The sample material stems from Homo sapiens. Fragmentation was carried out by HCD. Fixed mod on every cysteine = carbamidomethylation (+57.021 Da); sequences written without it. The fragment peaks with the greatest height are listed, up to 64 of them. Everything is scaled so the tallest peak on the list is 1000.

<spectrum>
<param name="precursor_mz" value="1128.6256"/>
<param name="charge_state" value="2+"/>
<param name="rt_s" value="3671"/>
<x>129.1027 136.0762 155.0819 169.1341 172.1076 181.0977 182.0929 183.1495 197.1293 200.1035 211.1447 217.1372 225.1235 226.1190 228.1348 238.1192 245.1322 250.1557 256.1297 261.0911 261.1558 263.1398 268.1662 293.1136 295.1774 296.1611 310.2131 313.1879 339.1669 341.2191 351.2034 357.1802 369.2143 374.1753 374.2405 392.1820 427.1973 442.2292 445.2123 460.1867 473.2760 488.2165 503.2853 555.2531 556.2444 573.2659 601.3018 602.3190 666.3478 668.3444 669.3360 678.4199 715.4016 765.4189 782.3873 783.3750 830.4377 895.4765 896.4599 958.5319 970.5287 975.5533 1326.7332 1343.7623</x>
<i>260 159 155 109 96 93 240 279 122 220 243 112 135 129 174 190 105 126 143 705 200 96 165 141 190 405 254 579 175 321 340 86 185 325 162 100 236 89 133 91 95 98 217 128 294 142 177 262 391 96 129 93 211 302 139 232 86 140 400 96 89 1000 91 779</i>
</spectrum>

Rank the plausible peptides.
QAIMELNLPTGIPIVYELNK
Probability: 99%
Close rivals: none found

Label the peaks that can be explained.
y1-H2O (129.1027), imm(Y) (136.0762), a2 (172.1076), b2-H2O (182.0929), int. LP-CO (183.1495), b2 (200.1035), int. LP (211.1447), int. IM-CO (217.1372), int. LN (228.1348), int. PTG-H2O (238.1192), int. IM (245.1322), int. PTG (256.1297), int. ME (261.0911), y2 (261.1558), int. VY (263.1398), int. GIP (268.1662), int. YE (293.1136), b3-H2O (295.1774), b3-NH3 (296.1611), int. PIV (310.2131), b3 (313.1879), int. ELN-H2O (339.1669), int. LNL (341.2191), int. ELN (357.1802), int. LPTG (369.2143), int. IME (374.1753), y3 (374.2405), int. VYE (392.1820), b4-NH3 (427.1973), int. AIME (445.2123), int. PIVY (473.2760), int. MELN (488.2165), y4 (503.2853), b5-NH3 (556.2444), b5 (573.2659), int. PIVYE (602.3190), y5 (666.3478), b6-H2O (668.3444), b6-NH3 (669.3360), int. PIVYEL (715.4016), y6 (765.4189), b7-H2O (782.3873), b7-NH3 (783.3750), b8-H2O (895.4765), b8-NH3 (896.4599), y8-NH3 (958.5319), y8 (975.5533), y12-NH3 (1326.7332), y12 (1343.7623)